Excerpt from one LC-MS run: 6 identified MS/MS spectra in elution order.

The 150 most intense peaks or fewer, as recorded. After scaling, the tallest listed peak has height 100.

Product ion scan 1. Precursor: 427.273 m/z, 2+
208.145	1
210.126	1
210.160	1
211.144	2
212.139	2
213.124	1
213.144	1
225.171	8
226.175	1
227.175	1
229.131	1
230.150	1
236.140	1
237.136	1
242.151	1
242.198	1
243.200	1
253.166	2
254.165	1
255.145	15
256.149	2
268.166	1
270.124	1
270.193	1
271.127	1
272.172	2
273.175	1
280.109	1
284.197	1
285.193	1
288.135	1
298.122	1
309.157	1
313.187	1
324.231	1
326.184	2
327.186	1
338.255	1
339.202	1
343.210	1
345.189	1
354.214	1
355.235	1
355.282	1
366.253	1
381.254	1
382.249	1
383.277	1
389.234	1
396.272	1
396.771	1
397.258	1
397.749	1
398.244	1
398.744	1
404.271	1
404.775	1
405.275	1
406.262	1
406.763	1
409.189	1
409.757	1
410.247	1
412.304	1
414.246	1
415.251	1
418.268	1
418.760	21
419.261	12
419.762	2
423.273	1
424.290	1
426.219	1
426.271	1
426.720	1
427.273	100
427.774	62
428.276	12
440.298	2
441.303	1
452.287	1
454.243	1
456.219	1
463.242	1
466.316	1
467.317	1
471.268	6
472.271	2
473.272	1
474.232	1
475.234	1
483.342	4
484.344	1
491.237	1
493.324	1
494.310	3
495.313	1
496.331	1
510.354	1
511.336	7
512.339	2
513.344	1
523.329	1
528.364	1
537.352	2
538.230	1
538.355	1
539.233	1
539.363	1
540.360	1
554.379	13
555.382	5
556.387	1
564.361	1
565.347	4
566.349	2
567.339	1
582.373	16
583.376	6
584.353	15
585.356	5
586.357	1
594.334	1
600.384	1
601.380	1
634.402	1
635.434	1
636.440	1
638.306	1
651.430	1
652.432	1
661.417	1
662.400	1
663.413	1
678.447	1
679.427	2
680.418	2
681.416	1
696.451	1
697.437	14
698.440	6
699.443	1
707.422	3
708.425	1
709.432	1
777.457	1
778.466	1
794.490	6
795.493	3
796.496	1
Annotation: 272.172 is y2 +PR, 343.210 is y3 +A, 414.246 is y4 +A, 471.268 is y5 +G, 236.140 is y5(2+), 584.353 is y6 +L, 697.437 is y7 +I, 270.193 is b2 +RI, 383.277 is b3 +L, 440.298 is b4 +G, 511.336 is b5 +A, 582.373 is b6 +A, 679.427 is b7 +P, 255.145 is y2-NH3, 326.184 is y3-NH3, 454.243 is y5-NH3, 253.166 is b2-NH3, 366.253 is b3-NH3, 423.273 is b4-NH3, 212.139 is b4-NH3(2+), 493.324 is b5-H2O, 494.310 is b5-NH3, 564.361 is b6-H2O, 565.347 is b6-NH3, 661.417 is b7-H2O, 662.400 is b7-NH3, 242.198 is a2, 355.282 is a3, 412.304 is a4, 483.342 is a5, 554.379 is a6, 651.430 is a7, 418.268 is prec-H2O(2+), 418.760 is prec-NH3(2+), 427.273 is prec(2+), 227.175 is IL internal, 242.151 is LGA internal, 284.197 is ILG internal, 313.187 is LGAA internal, 355.235 is ILGA internal, 243.200 is a2+i, 256.149 is y2-NH3+i, 273.175 is y2+i, 327.186 is y3-NH3+i, 415.251 is y4+i, 419.261 is prec-NH3(2+)+i, 419.762 is prec-NH3(2+)+2i, 427.774 is prec(2+)+i, 428.276 is prec(2+)+2i, 441.303 is b4+i, 472.271 is y5+i, 473.272 is y5+2i, 484.344 is a5+i, 495.313 is b5-NH3+i, 512.339 is b5+i, 513.344 is b5+2i, 555.382 is a6+i, 556.387 is a6+2i, 566.349 is b6-NH3+i, 583.376 is b6+i, 585.356 is y6+i, 586.357 is y6+2i, 652.432 is a7+i, 698.440 is y7+i, 699.443 is y7+2i
Interpretation: RILGAAPR
Estimated confidence: secure
Molecular formula: C37H68N14O9; Monoisotopic mass: 852.5294 Da; Intensity explained: 86%; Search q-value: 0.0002; Stretches of unproven order: none

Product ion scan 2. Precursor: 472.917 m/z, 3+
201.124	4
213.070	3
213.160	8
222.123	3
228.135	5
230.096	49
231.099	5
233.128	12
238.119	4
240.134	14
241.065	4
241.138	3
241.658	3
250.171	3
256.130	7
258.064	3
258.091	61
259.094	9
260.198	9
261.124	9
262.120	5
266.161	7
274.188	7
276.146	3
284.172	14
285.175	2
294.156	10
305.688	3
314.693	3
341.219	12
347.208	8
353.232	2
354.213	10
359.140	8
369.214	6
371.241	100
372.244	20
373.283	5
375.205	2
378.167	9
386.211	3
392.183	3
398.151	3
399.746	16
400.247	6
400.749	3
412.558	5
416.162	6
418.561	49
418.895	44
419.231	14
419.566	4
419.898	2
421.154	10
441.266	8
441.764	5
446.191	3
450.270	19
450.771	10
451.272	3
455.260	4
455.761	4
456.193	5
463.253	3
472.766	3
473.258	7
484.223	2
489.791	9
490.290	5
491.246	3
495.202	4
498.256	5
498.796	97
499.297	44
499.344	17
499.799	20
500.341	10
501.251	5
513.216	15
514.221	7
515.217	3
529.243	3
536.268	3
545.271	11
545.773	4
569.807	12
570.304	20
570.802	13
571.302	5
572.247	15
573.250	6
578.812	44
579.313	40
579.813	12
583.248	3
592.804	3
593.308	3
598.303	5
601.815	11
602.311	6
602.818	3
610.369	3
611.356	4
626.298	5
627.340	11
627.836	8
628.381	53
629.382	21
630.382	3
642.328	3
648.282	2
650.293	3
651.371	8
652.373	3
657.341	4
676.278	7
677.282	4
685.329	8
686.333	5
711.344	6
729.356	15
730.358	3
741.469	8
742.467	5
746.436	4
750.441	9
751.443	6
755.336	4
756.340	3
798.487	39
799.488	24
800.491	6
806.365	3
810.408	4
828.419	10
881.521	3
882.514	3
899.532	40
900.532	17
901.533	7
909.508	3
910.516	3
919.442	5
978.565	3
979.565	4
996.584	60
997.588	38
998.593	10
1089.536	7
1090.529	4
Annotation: 274.188 is y2 +VR, 371.241 is y3 +P, 250.171 is y4(2+) +K, 628.381 is y5 +E, 314.693 is y5(2+), 741.469 is y6 +I, 798.487 is y7 +G, 399.746 is y7(2+), 899.532 is y8 +T, 450.270 is y8(2+), 996.584 is y9 +P, 498.796 is y9(2+), 578.812 is y10(2+) +C[Carbamidomethyl], 386.211 is y10(3+), 627.340 is y11(2+) +P, 418.561 is y11(3+), 261.124 is b2 +YP, 421.154 is b3 +C[Carbamidomethyl], 676.278 is b6 +PTG, 353.232 is y3-H2O, 354.213 is y3-NH3, 241.658 is y4-NH3(2+), 610.369 is y5-H2O, 611.356 is y5-NH3, 305.688 is y5-H2O(2+), 881.521 is y8-H2O, 882.514 is y8-NH3, 441.266 is y8-H2O(2+), 979.565 is y9-NH3, 489.791 is y9-H2O(2+), 569.807 is y10-H2O(2+), 570.304 is y10-NH3(2+), 233.128 is a2, 648.282 is a6, 230.096 is PC[Carbamidomethyl]-CO internal, 238.119 is PTG-H2O internal, 256.130 is PTG internal, 258.091 is PC[Carbamidomethyl] internal, 359.140 is C[Carbamidomethyl]PT internal, 369.214 is PTGI internal, 416.162 is C[Carbamidomethyl]PTG internal, 456.193 is PC[Carbamidomethyl]PT internal, 498.256 is PTGIE internal, 513.216 is PC[Carbamidomethyl]PTG internal, 626.298 is PC[Carbamidomethyl]PTGI internal, 231.099 is PC[Carbamidomethyl]-CO internal+i, 259.094 is PC[Carbamidomethyl] internal+i, 372.244 is y3+i, 400.247 is y7(2+)+i, 400.749 is y7(2+)+2i, 418.895 is y11(3+)+i, 419.231 is y11(3+)+2i, 419.566 is y11(3+)+3i, 441.764 is y8-H2O(2+)+i, 450.771 is y8(2+)+i, 451.272 is y8(2+)+2i, 490.290 is y9-H2O(2+)+i, 499.297 is y9(2+)+i, 499.799 is y9(2+)+2i, 514.221 is PC[Carbamidomethyl]PTG internal+i, 570.802 is y10-NH3(2+)+i, 571.302 is y10-NH3(2+)+2i, 579.313 is y10(2+)+i, 579.813 is y10(2+)+2i, 627.836 is y11(2+)+i, 629.382 is y5+i, 630.382 is y5+2i, 677.282 is b6+i, 742.467 is y6+i, 799.488 is y7+i, 800.491 is y7+2i, 900.532 is y8+i, 901.533 is y8+2i, 997.588 is y9+i, 998.593 is y9+2i
Interpretation: YPC[Carbamidomethyl]PTGIEKPVR
Estimated confidence: secure
Molecular formula: C63H101N17O18S; Monoisotopic mass: 1415.7231 Da; Intensity explained: 75%; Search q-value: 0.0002; Stretches of unproven order: V11-R12
Likely also present: GHVYDILK, charge 2, m/z 472.77; its peaks: 260.198 is y2, 294.156 is b3, 373.283 is y3, 572.247 is b5, 651.371 is y5, 685.329 is b6, 750.441 is y6

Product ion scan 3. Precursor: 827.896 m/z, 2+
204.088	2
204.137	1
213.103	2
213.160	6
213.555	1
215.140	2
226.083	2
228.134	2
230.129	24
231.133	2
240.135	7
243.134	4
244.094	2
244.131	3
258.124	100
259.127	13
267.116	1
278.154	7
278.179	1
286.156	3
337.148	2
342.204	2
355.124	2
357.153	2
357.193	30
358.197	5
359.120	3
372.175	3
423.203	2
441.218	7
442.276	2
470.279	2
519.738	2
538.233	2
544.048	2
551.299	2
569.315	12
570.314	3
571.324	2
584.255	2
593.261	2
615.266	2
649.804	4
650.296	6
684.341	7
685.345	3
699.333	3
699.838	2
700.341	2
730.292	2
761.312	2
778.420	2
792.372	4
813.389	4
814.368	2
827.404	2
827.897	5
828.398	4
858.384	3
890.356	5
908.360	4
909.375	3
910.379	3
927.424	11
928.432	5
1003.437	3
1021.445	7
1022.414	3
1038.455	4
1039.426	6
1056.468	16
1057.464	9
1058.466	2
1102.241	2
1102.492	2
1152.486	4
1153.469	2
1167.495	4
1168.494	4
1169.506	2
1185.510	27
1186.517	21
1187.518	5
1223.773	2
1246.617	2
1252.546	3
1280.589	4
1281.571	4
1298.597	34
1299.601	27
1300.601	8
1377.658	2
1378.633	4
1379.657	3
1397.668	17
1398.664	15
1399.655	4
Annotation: 278.154 is y2 +MK, 441.218 is y3 +Y, 569.315 is y4 +K, 684.341 is y5 +D, 813.389 is y6 +E, 927.424 is y7 +N, 1056.468 is y8 +E, 1185.510 is y9 +E, 593.261 is y9(2+), 1298.597 is y10 +L, 649.804 is y10(2+), 1397.668 is y11 +V, 699.333 is y11(2+), 792.372 is y12(2+) +W, 258.124 is b2 +AW, 357.193 is b3 +V, 470.279 is b4 +L, 551.299 is y4-H2O, 1038.455 is y8-H2O, 519.738 is y8-H2O(2+), 1167.495 is y9-H2O, 1168.494 is y9-NH3, 584.255 is y9-H2O(2+), 1280.589 is y10-H2O, 1281.571 is y10-NH3, 1379.657 is y11-H2O, 230.129 is a2, 827.897 is prec(2+), 213.160 is VL internal, 215.140 is LE-CO internal, 226.083 is EN-H2O internal, 243.134 is LE internal, 244.094 is EN internal, 244.131 is DK internal, 286.156 is WV internal, 342.204 is VLE internal, 359.120 is NED internal, 372.175 is LEE internal, 538.233 is DKYM internal, 231.133 is a2+i, 259.127 is b2+i, 358.197 is b3+i, 570.314 is y4+i, 685.345 is y5+i, 699.838 is y11(2+)+i, 700.341 is y11(2+)+2i, 828.398 is prec(2+)+i, 928.432 is y7+i, 1057.464 is y8+i, 1058.466 is y8+2i, 1169.506 is y9-NH3+i, 1186.517 is y9+i, 1187.518 is y9+2i, 1299.601 is y10+i, 1300.601 is y10+2i, 1398.664 is y11+i, 1399.655 is y11+2i
Interpretation: AWVLEENEDKYMK
Estimated confidence: secure
Molecular formula: C74H111N17O24S; Monoisotopic mass: 1653.7709 Da; Intensity explained: 82%; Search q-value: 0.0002; Stretches of unproven order: M12-K13

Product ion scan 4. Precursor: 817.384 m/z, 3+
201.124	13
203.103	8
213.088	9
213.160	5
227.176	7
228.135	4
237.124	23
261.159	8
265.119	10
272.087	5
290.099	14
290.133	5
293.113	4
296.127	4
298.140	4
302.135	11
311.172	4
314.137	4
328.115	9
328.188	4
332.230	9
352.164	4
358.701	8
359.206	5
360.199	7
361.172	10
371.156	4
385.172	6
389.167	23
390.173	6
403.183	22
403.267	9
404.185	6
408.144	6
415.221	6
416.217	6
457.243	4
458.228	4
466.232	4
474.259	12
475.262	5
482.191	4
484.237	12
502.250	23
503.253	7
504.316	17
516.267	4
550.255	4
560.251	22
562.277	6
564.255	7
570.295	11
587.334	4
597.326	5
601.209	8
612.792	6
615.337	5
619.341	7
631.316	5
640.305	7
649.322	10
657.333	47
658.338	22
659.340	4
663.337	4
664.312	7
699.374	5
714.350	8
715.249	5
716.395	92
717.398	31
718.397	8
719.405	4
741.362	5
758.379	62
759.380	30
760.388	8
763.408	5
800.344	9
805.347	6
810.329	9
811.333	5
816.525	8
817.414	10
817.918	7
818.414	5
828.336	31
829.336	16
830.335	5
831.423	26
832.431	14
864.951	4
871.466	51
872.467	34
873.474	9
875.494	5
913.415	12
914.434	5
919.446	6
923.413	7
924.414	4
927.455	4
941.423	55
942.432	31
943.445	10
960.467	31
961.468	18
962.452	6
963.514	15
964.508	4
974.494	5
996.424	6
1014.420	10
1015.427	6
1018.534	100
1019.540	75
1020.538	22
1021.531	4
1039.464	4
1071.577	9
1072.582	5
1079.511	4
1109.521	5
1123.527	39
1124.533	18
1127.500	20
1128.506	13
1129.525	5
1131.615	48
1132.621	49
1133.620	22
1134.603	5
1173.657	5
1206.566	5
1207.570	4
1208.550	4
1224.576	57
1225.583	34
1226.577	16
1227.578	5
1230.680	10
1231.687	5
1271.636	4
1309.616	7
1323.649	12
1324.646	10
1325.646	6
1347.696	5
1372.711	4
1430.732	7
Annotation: 332.230 is y3 +GKK, 403.267 is y4 +A, 504.316 is y5 +T, 619.341 is y6 +D, 716.395 is y7 +P, 358.701 is y7(2+), 831.423 is y8 +D, 416.217 is y8(2+), 960.467 is y9 +E, 1123.527 is y10 +Y, 1224.576 is y11 +T, 612.792 is y11(2+), 1323.649 is y12 +V, 828.336 is b9, 941.423 is b10 +L, 1127.500 is b11 +W, 699.374 is y7-NH3, 1206.566 is y11-H2O, 810.329 is b9-H2O, 923.413 is b10-H2O, 1309.616 is b13-H2O, 800.344 is a9, 228.135 is GGL internal, 296.127 is PDT-H2O internal, 314.137 is PDT internal, 328.115 is PDD internal, 385.172 is PDTA internal, 408.144 is YED internal, 601.209 is PDDSGE internal, 359.206 is y7(2+)+i, 717.398 is y7+i, 718.397 is y7+2i, 719.405 is y7+3i, 811.333 is b9-H2O+i, 829.336 is b9+i, 830.335 is b9+2i, 832.431 is y8+i, 924.414 is b10-H2O+i, 942.432 is b10+i, 961.468 is y9+i, 1124.533 is y10+i, 1128.506 is b11+i, 1207.570 is y11-H2O+i, 1225.583 is y11+i, 1226.577 is y11+2i, 1227.578 is y11+3i, 1324.646 is y12+i, 1325.646 is y12+2i
Interpretation: LPDDSGEGGLWVTYEDPDTAGKK
Estimated confidence: secure
Molecular formula: C107H160N26O40; Monoisotopic mass: 2449.1285 Da; Intensity explained: 38%; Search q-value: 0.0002; Stretches of unproven order: L1-G9, G21-K23

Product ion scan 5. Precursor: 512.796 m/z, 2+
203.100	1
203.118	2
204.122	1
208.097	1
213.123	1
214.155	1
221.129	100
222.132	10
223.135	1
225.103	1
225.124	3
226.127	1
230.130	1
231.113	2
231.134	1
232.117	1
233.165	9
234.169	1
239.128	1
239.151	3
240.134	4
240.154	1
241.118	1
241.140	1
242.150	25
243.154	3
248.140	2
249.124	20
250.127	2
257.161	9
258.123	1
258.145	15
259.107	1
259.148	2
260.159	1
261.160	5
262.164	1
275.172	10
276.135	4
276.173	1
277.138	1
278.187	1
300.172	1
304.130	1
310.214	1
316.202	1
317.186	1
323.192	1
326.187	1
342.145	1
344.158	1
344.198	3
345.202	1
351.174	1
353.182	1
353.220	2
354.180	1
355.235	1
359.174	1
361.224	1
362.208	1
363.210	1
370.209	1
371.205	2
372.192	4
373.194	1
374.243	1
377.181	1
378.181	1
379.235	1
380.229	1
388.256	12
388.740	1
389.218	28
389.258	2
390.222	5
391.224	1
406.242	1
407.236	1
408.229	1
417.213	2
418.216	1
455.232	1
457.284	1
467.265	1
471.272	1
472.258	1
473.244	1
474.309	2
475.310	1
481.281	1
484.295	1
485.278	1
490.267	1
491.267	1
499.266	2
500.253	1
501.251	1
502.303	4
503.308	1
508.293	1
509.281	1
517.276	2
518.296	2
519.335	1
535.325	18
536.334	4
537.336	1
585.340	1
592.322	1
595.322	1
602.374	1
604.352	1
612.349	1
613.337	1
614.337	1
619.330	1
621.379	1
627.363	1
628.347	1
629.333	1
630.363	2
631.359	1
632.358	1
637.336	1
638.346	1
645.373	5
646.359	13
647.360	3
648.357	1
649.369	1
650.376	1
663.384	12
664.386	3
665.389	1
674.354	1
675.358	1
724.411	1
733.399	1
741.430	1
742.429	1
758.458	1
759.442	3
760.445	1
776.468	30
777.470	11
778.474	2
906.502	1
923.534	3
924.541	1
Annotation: 275.172 is y2 +QK, 388.256 is y3 +L, 535.325 is y4 +F, 663.384 is y5 +Q, 776.468 is y6 +L, 388.740 is y6(2+), 923.534 is y7 +F, 249.124 is b2 +TF, 362.208 is b3 +L, 490.267 is b4 +Q, 637.336 is b5 +F, 257.161 is y2-H2O, 258.145 is y2-NH3, 518.296 is y4-NH3, 646.359 is y5-NH3, 759.442 is y6-NH3, 906.502 is y7-NH3, 231.113 is b2-H2O, 344.198 is b3-H2O, 472.258 is b4-H2O, 473.244 is b4-NH3, 619.330 is b5-H2O, 733.399 is b6-NH3, 221.129 is a2, 214.155 is LQ-CO internal, 233.165 is FL-CO internal, 242.150 is LQ internal, 248.140 is QF-CO internal, 261.160 is FL internal, 276.135 is QF internal, 389.218 is FLQ internal, 502.303 is LQFL internal, 517.276 is QFLQ internal, 222.132 is a2+i, 223.135 is a2+2i, 232.117 is b2-H2O+i, 234.169 is FL-CO internal+i, 243.154 is LQ internal+i, 250.127 is b2+i, 259.148 is y2-NH3+i, 262.164 is FL internal+i, 276.173 is y2+i, 277.138 is QF internal+i, 345.202 is b3-H2O+i, 363.210 is b3+i, 389.258 is y3+i, 390.222 is FLQ internal+i, 391.224 is FLQ internal+2i, 503.308 is LQFL internal+i, 536.334 is y4+i, 537.336 is y4+2i, 638.346 is b5+i, 647.360 is y5-NH3+i, 664.386 is y5+i, 665.389 is y5+2i, 760.445 is y6-NH3+i, 777.470 is y6+i, 778.474 is y6+2i, 924.541 is y7+i
Interpretation: TFLQFLQK
Estimated confidence: secure
Molecular formula: C50H77N11O12; Monoisotopic mass: 1023.5753 Da; Intensity explained: 85%; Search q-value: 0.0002; Stretches of unproven order: Q7-K8

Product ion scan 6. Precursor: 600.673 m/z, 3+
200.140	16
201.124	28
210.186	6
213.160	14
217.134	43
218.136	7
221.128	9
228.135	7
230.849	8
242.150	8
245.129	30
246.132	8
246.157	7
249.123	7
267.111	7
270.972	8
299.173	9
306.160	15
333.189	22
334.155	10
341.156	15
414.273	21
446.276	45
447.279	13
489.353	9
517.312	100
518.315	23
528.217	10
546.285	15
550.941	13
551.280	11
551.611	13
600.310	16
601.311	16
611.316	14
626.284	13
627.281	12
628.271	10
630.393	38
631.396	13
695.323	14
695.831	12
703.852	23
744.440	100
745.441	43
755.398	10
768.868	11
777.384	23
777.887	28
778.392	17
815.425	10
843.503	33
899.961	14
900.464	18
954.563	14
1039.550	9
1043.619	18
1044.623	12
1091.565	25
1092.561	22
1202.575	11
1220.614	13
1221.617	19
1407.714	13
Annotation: 246.157 is y2 +AR, 333.189 is y3 +S, 446.276 is y4 +L, 517.312 is y5 +A, 630.393 is y6 +I, 744.440 is y7 +N, 843.503 is y8 +V, 1043.619 is y10 +SL, 626.284 is b7-H2O, 1039.550 is b11-NH3, 299.173 is NIA internal, 447.279 is y4+i, 518.315 is y5+i, 631.396 is y6+i, 745.441 is y7+i, 1044.623 is y10+i
Interpretation: GANSNTVLSLVNIALSAR
Estimated confidence: probable
Molecular formula: C76H134N24O26; Monoisotopic mass: 1798.9901 Da; Intensity explained: 41%; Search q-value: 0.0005; Stretches of unproven order: G1-L8, S9-L10, A17-R18

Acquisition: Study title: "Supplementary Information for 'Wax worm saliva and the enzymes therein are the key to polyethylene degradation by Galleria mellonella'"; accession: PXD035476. The sample was prepared from Galleria mellonella. Conditions of this sample: material: saliva; time: larva; medium: beeswax. Digestion was done with trypsin. Mass spectrometer used: Q Exactive HF.